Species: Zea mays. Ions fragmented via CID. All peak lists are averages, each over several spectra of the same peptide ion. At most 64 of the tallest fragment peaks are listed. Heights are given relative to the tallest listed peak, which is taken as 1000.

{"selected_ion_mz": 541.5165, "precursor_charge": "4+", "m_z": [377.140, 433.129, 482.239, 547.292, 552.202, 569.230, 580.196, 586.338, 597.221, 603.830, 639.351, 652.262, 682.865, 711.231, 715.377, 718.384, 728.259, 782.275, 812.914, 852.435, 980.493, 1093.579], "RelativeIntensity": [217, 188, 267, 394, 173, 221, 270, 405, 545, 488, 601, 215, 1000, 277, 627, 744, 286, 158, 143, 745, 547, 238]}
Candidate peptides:
1. FN(deam)NYGMASALIQHEWRPK (prob. 70%)
2. FNN(deam)YGMASALIQHEWRPK (prob. 30%)
The doubt is over which residue is modified.
Identified fragments under the best match: 377.140 b3, 482.239 y7-NH3^2+, 547.292 y8^2+, 569.230 a5, 580.196 b5-NH3, 586.338 y4, 597.221 b5, 603.830 y9^2+, 639.351 y10^2+, 682.865 y11^2+, 711.231 b6-NH3, 715.377 y5, 718.384 y12^2+, 728.259 b6, 782.275 b7-NH3, 852.435 y6, 980.493 y7, 1093.579 y8